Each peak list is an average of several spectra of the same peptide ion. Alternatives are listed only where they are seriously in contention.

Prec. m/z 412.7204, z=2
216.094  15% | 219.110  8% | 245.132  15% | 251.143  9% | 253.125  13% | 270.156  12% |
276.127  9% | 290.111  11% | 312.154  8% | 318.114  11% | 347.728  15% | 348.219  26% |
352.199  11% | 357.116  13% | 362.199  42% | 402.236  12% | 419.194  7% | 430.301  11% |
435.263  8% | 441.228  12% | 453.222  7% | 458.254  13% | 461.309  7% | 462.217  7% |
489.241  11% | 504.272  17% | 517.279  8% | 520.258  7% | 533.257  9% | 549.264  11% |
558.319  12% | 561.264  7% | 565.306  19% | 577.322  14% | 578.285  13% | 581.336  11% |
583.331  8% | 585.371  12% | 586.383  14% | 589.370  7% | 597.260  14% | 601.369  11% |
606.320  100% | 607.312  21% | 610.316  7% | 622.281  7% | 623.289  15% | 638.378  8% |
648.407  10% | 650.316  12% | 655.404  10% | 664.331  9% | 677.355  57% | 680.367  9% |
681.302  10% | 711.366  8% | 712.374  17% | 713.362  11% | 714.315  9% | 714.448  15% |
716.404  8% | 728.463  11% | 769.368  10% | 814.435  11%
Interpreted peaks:
362.199	y_3 +SQK
606.320	y_5 +ML
677.355	y_6 +A
219.110	b_2 +FA
458.254	y_4-NH3
Putative peptide: FAMLSQK - 0.95
Mods: none; Formula: C37H61N9O10S; Explained intensity: 25%; Cleavages seen: 3 of 6; Order not fixed by the main ion series: M3-L4, S5-K7

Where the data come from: The sample comes from Zea mays. Acquired with CID fragmentation.